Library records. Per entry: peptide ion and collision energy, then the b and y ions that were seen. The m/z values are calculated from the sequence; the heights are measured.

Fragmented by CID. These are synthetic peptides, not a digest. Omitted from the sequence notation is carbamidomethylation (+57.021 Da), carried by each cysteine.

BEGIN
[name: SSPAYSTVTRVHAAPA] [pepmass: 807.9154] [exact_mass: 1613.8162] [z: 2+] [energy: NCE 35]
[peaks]
m/z 714.865, I 999, label b14++;
m/z 679.347, I 529, label b13++;
m/z 721.410, I 280, label y7;
m/z 643.828, I 210, label b12++;
m/z 1428.723, I 180, label b14;
m/z 763.392, I 160, label b15++;
m/z 764.399, I 130, label y15++;
m/z 1149.590, I 130, label b11;
m/z 822.458, I 90, label y8;
m/z 1109.606, I 90, label y11;
m/z 1022.574, I 60, label y10;
m/z 1286.649, I 60, label b12;
m/z 1357.686, I 60, label b13;
m/z 1050.521, I 50, label b10;
m/z 694.304, I 40, label b7;
m/z 921.526, I 40, label y9;
m/z 466.241, I 30, label y5;
m/z 793.373, I 30, label b8;
m/z 506.225, I 20, label b5;
m/z 565.309, I 20, label y6;
m/z 593.257, I 20, label b6;
m/z 636.838, I 20, label y12++;
m/z 1272.670, I 20, label y12;
m/z 258.145, I 10, label y3;
m/z 343.161, I 10, label b4;
m/z 575.299, I 10, label b11++
END

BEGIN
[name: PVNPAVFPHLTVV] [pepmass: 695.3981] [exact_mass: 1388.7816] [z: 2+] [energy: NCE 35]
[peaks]
m/z 578.330, I 999, label b6;
m/z 812.466, I 958, label y7;
m/z 1079.625, I 770, label y10;
m/z 587.324, I 531, label b11++;
m/z 636.859, I 510, label b12++;
m/z 665.398, I 479, label y6;
m/z 311.171, I 364, label b3;
m/z 1193.668, I 312, label y11;
m/z 597.338, I 270, label y11++;
m/z 725.398, I 239, label b7;
m/z 536.801, I 166, label b10++;
m/z 911.535, I 146, label y8;
m/z 480.259, I 114, label b9++;
m/z 479.261, I 104, label b5;
m/z 568.345, I 83, label y5;
m/z 1072.594, I 83, label b10;
m/z 959.510, I 62, label b9;
m/z 982.572, I 62, label y9;
m/z 540.316, I 52, label y10++;
m/z 408.224, I 31, label b4;
m/z 1173.641, I 31, label b11;
m/z 431.286, I 21, label y4;
m/z 491.790, I 21, label y9++;
m/z 646.872, I 21, label y12++;
m/z 822.451, I 21, label b8;
m/z 197.128, I 10, label b2;
m/z 318.202, I 10, label y3
END

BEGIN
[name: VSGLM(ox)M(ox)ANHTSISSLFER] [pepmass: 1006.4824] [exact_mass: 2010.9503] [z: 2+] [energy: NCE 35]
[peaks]
m/z 738.378, I 999, label y6;
m/z 913.432, I 999, label y16++;
m/z 938.494, I 856, label y8;
m/z 956.948, I 714, label y17++;
m/z 1039.542, I 571, label y9;
m/z 1176.601, I 571, label y10;
m/z 1290.644, I 428, label y11;
m/z 451.230, I 285, label y3;
m/z 651.284, I 285, label b6;
m/z 828.379, I 285, label y14++;
m/z 851.462, I 285, label y7;
m/z 884.921, I 285, label y15++;
m/z 973.423, I 285, label b9;
m/z 1274.587, I 285, label b12;
m/z 1361.681, I 285, label y12;
m/z 754.862, I 143, label y13++
END

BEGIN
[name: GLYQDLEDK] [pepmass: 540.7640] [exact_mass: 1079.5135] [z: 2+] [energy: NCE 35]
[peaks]
m/z 455.711, I 999, label y7++;
m/z 910.415, I 480, label y7;
m/z 747.352, I 330, label y6;
m/z 619.293, I 280, label y5;
m/z 262.140, I 100, label y2;
m/z 334.176, I 100, label b3;
m/z 391.182, I 90, label y3;
m/z 819.388, I 90, label b7;
m/z 690.346, I 70, label b6;
m/z 462.235, I 60, label b4;
m/z 504.266, I 60, label y4;
m/z 171.113, I 50, label b2;
m/z 577.262, I 40, label b5;
m/z 934.415, I 40, label b8;
m/z 512.253, I 10, label y8++
END